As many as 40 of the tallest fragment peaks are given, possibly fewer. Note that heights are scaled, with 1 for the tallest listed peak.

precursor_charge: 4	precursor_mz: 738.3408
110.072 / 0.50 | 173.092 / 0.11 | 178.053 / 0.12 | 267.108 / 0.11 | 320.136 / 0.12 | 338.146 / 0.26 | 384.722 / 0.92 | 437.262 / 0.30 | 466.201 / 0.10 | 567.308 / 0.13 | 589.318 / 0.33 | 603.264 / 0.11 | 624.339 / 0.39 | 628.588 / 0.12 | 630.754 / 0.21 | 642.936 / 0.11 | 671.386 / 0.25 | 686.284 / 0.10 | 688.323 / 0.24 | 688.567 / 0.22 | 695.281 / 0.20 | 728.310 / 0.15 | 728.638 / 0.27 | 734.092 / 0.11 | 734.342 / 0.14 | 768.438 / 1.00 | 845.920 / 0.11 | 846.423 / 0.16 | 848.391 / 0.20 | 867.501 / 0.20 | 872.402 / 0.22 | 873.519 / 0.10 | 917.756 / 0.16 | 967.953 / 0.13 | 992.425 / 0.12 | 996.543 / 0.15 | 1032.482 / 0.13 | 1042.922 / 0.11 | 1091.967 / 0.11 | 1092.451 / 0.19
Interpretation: AEHAGHFHEDEPDHAHHEVPPSLAQR - probable, 90%
Chemical formula: C127H180N42O41
Precursor mass error: +1.7 ppm
Bond coverage: 13 of 25
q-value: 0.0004
Species: Burkholderia thailandensis
Measured neutral mass: 2949.334 Da
Peak assignments:
110.072 / 0.50 H immonium | 173.092 / 0.11 a2 | 178.053 / 0.12 unknown | 267.108 / 0.11 int. EH | 320.136 / 0.12 b3-18 | 338.146 / 0.26 b3 | 384.722 / 0.92 y7^2 | 437.262 / 0.30 unknown | 466.201 / 0.10 b5 | 567.308 / 0.13 y10^2 | 589.318 / 0.33 unknown | 603.264 / 0.11 b6 | 624.339 / 0.39 unknown | 628.588 / 0.12 unknown | 630.754 / 0.21 b11^2 | 642.936 / 0.11 unknown | 671.386 / 0.25 y6 | 686.284 / 0.10 unknown | 688.323 / 0.24 y24^4 | 688.567 / 0.22 unknown | 695.281 / 0.20 b18^3 | 728.310 / 0.15 b19^3 | 728.638 / 0.27 b19^3+i | 734.092 / 0.11 precursor-17^4 | 734.342 / 0.14 y19^3 | 768.438 / 1.00 y7 | 845.920 / 0.11 y15^2 | 846.423 / 0.16 y15^2+i | 848.391 / 0.20 unknown | 867.501 / 0.20 y8 | 872.402 / 0.22 unknown | 873.519 / 0.10 unknown | 917.756 / 0.16 unknown | 967.953 / 0.13 y17^2 | 992.425 / 0.12 unknown | 996.543 / 0.15 y9 | 1032.482 / 0.13 y18^2 | 1042.922 / 0.11 unknown | 1091.967 / 0.11 b19^2 | 1092.451 / 0.19 unknown

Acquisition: The study's record names Homo sapiens and Burkholderia thailandensis. The study applies BONCAT labelling (azidonorleucine incorporated through an engineered methionyl-tRNA synthetase, then biotin click chemistry and streptavidin enrichment) to Burkholderia thailandensis. It profiles the bacterial proteome during infection of A549 human lung epithelial cells and compares it with bacterial monoculture in LB. Input lysates and enriched eluates were analysed, with three biological replicates per condition for the quantitative comparison. Sample details: extract: total lysate (input); fraction: gel band 10. The sample was digested using trypsin. The data come from Q Exactive.